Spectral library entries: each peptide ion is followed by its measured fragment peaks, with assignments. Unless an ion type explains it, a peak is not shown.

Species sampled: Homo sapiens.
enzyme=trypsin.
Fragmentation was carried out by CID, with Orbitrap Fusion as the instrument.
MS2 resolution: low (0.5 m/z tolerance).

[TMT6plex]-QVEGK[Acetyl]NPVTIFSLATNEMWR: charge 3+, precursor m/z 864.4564
742.66	9 <b_11++>
795.31	5 <b_5-H2O>
813.25	4 <b_5>
834.34	13 <b_13-NH3++ or b_13-H2O++>
836.21	9 <y_6>
843.20	100 <b_13++>
907.29	10 <y_7>
927.37	7 <b_6>
1123.52	4 <b_8>
Probability correct: 99%